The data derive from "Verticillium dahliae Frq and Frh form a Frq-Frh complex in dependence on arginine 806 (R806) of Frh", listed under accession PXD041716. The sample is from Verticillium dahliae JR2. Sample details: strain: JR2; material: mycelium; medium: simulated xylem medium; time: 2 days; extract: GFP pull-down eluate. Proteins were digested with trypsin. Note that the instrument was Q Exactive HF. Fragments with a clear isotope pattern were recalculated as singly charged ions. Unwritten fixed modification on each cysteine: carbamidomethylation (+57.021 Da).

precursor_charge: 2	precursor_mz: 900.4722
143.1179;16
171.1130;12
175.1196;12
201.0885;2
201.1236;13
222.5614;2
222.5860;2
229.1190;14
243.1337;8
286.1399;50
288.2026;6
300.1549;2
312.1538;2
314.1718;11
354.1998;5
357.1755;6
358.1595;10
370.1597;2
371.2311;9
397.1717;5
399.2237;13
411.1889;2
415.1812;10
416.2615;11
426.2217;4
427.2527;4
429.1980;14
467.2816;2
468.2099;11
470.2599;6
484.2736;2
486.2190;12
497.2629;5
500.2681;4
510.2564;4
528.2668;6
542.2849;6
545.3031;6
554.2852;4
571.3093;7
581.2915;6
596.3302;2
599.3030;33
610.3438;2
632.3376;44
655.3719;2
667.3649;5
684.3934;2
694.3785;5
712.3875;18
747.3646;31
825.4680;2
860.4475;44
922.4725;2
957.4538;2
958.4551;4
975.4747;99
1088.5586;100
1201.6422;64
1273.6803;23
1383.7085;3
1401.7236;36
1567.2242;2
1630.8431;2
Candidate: GIDLEALLDLDSEQLR
Est. probability: 0.99
Mods: none | Chemical formula: C77H130N20O29 | Calculated mass: 1798.9313 Da | Precursor mass error: -0.8 ppm | Share of listed intensity explained: 85% | Backbone bonds with an ion: 14 of 15 | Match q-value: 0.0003 | Source protein: 40S ribosomal protein S15 (BJF96_g7752, A0A2J8ES41) | Protein positions: 27-42 | Species: Verticillium dahliae | Neutral mass: 1798.930 Da
Interpreted peaks:
143.1179;16 [a2+]
171.1130;12 [b2+]
175.1196;12 [y1+]
201.0885;2 [int(EA)]
201.1236;13 [int(ID-CO)]
222.5614;2 [none]
222.5860;2 [none]
229.1190;14 [int(ID)]
243.1337;8 [int(LE)]
286.1399;50 [b3+]
288.2026;6 [y2+]
300.1549;2 [none]
312.1538;2 [none]
314.1718;11 [int(LEA)]
354.1998;5 [none]
357.1755;6 [none]
358.1595;10 [int(DLE)]
370.1597;2 [none]
371.2311;9 [a4+]
397.1717;5 [none]
399.2237;13 [b4+]
411.1889;2 [none]
415.1812;10 [none]
416.2615;11 [y3+]
426.2217;4 [none]
427.2527;4 [int(LEAL)]
429.1980;14 [int(DLEA)]
467.2816;2 [none]
468.2099;11 [none]
470.2599;6 [none]
484.2736;2 [none]
486.2190;12 [none]
497.2629;5 [none]
500.2681;4 [a5+]
510.2564;4 [b5-H2O+]
528.2668;6 [b5+]
542.2849;6 [none]
545.3031;6 [y4+]
554.2852;4 [none]
571.3093;7 [a6+]
581.2915;6 [b6-H2O+]
596.3302;2 [none]
599.3030;33 [b6+]
610.3438;2 [none]
632.3376;44 [y5+]
655.3719;2 [none]
667.3649;5 [none]
684.3934;2 [a7+]
694.3785;5 [b7-H2O+]
712.3875;18 [b7+]
747.3646;31 [y6+]
825.4680;2 [b8+]
860.4475;44 [y7+]
922.4725;2 [none]
957.4538;2 [none]
958.4551;4 [y8-NH3+]
975.4747;99 [y8+]
1088.5586;100 [y9+]
1201.6422;64 [y10+]
1273.6803;23 [none]
1383.7085;3 [y12-H2O+]
1401.7236;36 [y12+]
1567.2242;2 [none]
1630.8431;2 [none]